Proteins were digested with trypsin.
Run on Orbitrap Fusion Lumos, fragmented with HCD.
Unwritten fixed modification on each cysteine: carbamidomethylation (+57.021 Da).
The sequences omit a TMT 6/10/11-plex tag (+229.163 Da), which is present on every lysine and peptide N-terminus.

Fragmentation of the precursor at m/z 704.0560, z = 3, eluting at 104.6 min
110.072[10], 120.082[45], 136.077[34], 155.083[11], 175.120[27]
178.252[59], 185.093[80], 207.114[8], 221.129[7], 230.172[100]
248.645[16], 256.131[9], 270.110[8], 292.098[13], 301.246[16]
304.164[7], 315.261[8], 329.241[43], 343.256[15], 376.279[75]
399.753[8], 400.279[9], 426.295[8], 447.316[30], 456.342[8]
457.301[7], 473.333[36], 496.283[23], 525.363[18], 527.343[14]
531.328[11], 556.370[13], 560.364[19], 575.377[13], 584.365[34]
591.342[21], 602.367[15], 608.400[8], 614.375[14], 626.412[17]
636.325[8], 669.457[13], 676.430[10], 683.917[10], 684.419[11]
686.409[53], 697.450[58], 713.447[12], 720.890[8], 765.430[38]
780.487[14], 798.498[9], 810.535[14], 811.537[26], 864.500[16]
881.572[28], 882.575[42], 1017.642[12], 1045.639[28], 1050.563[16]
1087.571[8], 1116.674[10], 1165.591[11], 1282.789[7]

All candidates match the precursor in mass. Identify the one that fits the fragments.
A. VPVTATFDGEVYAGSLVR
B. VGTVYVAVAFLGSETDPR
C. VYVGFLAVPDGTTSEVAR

VPVTATFDGEVYAGSLVR, labeled A. The b and y ion matches total 13 for A, 2 for B and 2 for C.

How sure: 0.99
Annotated peaks: 120.082 Imm-F; 136.077 Imm-Y; 175.120 y1; 230.172 tag ion; 301.246 a1; 329.241 b1; 426.295 b2; 525.363 b3; 531.328 y5; 602.367 y6; 608.400 b4-18; 626.412 b4; 669.457 a5; 697.450 b5; 765.430 y7; 780.487 b6-18; 798.498 b6; 864.500 y8; 1050.563 y10; 1165.591 y11